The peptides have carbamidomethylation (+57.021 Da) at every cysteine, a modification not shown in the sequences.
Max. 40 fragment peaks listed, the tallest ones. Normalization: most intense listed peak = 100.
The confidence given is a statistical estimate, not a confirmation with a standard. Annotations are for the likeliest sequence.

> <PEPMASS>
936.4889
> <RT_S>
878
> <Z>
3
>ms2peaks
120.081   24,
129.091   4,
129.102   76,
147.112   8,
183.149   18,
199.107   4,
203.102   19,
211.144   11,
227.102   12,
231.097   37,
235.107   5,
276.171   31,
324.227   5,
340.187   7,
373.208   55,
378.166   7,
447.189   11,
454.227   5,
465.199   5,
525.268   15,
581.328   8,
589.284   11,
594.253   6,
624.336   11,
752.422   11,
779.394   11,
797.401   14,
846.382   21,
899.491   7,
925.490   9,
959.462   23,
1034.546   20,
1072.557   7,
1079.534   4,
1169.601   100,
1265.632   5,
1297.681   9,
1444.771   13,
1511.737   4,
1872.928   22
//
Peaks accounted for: 1169.601 y11, 129.102 y1-H2O, 373.208 y3, 231.097 b2, 276.171 int. FK, 120.081 immonium F, 959.462 y9, 846.382 y8, 1034.546 y19++, 203.102 a2, 183.149 int. PL-CO, 525.268 int. PLENA, 1444.771 y13, 227.102 int. EP, 211.144 int. PL, 447.189 b4-H2O, 624.336 int. PLENAV, 589.284 y5, 1297.681 y12, 581.328 int. PILGAE, 147.112 y1, 1072.557 y10, 340.187 int. PLE, 378.166 b3, 594.253 b5-H2O, 454.227 int. PLEN, 324.227 int. PIL, 465.199 b4, 235.107 int. FS, 1079.534 b9, 199.107 int. EP-CO
Peptide: TEFSFKPLENAVFKPILGAESEPEK
Chance of being right: 0.99
Modifications: none
Elemental formula: C130H199N29O40
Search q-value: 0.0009
Stretches of unproven order: T1-E2, F5-K6, P7-E9, N10-V12, G18-E20, S21-E22, P23-E24

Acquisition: Digestion protease: trypsin. The mass spectrometer was Orbitrap Fusion Lumos.